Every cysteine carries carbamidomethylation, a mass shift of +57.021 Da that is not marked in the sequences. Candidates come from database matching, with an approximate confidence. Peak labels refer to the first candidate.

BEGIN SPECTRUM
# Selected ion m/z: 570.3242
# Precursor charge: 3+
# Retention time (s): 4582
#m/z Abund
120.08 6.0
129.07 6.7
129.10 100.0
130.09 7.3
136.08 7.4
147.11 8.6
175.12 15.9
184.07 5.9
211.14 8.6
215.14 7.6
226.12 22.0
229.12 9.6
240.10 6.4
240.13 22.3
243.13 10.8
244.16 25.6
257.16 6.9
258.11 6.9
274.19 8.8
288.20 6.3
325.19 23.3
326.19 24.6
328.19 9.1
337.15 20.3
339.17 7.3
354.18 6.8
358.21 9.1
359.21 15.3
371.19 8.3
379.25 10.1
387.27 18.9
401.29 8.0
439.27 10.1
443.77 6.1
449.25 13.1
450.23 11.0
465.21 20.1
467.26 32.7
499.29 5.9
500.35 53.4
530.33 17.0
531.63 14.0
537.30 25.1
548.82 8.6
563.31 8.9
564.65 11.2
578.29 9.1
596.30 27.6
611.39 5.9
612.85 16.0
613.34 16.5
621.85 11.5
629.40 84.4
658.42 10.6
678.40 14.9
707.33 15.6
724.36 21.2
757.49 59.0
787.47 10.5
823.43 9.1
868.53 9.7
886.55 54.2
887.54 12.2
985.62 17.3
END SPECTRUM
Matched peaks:
* 274.19 = y2 +RV
* 387.27 = y3 +L
* 500.35 = y4 +L
* 629.40 = y5 +E
* 757.49 = y6 +K
* 379.25 = y6 2+
* 443.77 = y7 2+ +E
* 621.85 = y10 2+ +EQV
* 678.40 = y11 2+ +L
* 354.18 = b3 +(pyro)-QNK
* 467.26 = b4 +L
* 596.30 = b5 +E
* 724.36 = b6 +Q
* 823.43 = b7 +V
* 257.16 = y2-NH3
* 611.39 = y5-H2O
* 868.53 = y7-H2O
* 548.82 = y9-NH3 2+
* 612.85 = y10-H2O 2+
* 613.34 = y10-NH3 2+
* 337.15 = b3-NH3
* 449.25 = b4-H2O
* 450.23 = b4-NH3
* 578.29 = b5-H2O
* 707.33 = b6-NH3
* 439.27 = a4
* 564.65 = p-NH3 3+
* 215.14 = int(LE-CO)
* 229.12 = int(VE)
* 240.10 = int(EQ-H2O)
* 243.13 = int(LE)
* 258.11 = int(EQ)
* 371.19 = int(LEQ)
Proposed peptides: {"(pyro)-QNKLEQVEKELLRV": 0.99}
Modifications: cyclisation to pyroglutamate on the N-terminus; Molecular formula: C75H129N21O24; Precursor mass error: -0.7 ppm; Explained intensity: 52%; From protein: ATP synthase peripheral stalk subunit OSCP, mitochondrial (ATP5PO, P48047); Position in protein: 52-65

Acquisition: Species of origin: Homo sapiens. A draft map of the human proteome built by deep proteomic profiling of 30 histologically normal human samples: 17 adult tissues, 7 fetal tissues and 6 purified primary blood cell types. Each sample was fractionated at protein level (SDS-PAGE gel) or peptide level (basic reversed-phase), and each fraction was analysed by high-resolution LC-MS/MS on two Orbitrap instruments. Sample details: clinical group: histologically normal; time: fetal; material: gut; extract: basic reversed-phase peptide fractionation; method: basic reversed-phase fractionation, LTQ Orbitrap Elite; fraction: 07. Fragmentation was done with HCD.